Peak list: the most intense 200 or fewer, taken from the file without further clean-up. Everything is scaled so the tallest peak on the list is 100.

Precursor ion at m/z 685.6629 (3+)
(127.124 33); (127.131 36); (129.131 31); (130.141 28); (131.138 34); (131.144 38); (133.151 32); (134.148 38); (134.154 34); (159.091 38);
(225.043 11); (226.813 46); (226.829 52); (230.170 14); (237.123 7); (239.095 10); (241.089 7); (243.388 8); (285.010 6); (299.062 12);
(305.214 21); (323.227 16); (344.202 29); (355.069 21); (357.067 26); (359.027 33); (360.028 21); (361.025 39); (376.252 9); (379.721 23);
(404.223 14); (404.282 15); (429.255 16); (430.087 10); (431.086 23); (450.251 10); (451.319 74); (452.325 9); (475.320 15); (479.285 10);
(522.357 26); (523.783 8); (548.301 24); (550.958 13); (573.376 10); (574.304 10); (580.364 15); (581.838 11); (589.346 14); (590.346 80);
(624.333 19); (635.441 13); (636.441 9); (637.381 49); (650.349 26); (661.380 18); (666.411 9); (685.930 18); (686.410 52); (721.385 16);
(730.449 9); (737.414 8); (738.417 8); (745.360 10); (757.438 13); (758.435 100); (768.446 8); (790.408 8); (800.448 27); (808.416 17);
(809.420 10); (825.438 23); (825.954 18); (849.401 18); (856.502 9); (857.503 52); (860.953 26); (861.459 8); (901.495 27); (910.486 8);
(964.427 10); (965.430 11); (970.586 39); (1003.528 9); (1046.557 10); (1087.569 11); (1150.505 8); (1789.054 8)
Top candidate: [TMTpro]-VMDASPWDC[Carbamidomethyl]WVGTAR
Reliability: high
Modifications: a TMTpro tag on the N-terminus and carbamidomethylation on C9
Monoisotopic mass: 2053.9675 Da
Bonds covered: 8 of 14
Organism: Bdellovibrio bacteriovorus
Residues the ladder does not order: M2-D3, C9-V11, G12-R15
Annotated peaks:
reporter ion	127.124
reporter ion	127.131
reporter ion	129.131
reporter ion	130.141
reporter ion	131.138
reporter ion	131.144
reporter ion	133.151
reporter ion	134.148
reporter ion	134.154
immonium W	159.091
cleaved tag	305.214
y(4)	404.223
b(1)	404.282
b(3)	650.349
b(4)	721.385
b(5)-H2O	790.408
b(5)	808.416
b(5) isotope	809.420
y(7)	849.401
y(8)	964.427
y(8) isotope	965.430
y(9)	1150.505

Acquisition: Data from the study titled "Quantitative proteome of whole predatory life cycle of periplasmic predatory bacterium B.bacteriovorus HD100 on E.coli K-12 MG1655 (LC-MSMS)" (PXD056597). In terms of species, the sample is from Bdellovibrio bacteriovorus HD100. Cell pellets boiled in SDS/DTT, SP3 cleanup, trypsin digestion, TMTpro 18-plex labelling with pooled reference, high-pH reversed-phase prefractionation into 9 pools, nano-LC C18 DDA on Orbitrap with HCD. The sample: strain: HD100 and K-12 MG1655; material: cell pellet; genotype: wild type; medium: Ca/HEPES buffer. Enzyme: trypsin. Instrument used: Orbitrap Fusion Lumos.